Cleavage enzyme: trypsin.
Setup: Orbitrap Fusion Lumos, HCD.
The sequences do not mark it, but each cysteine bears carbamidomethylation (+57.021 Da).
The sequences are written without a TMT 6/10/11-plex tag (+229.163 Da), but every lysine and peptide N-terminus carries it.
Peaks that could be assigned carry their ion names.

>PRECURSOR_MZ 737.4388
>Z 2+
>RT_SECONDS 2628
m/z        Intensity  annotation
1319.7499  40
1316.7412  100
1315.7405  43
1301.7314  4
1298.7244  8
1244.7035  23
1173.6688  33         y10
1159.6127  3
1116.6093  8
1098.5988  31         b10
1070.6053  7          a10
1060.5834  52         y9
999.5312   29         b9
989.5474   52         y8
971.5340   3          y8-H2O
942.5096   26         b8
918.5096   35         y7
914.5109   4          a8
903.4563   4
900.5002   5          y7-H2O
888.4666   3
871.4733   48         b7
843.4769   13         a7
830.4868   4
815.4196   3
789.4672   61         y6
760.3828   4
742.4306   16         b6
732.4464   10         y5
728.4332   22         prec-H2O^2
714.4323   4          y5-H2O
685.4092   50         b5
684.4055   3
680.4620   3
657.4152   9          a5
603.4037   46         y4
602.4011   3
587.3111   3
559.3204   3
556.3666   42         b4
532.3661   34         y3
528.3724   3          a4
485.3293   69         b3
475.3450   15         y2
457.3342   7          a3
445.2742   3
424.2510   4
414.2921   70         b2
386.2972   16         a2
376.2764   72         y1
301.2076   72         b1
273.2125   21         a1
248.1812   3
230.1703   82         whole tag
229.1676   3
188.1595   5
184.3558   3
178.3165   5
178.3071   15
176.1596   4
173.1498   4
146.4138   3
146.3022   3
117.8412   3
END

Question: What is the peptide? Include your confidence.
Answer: ALAAEGEAGVK, firm

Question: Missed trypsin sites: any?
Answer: None were missed.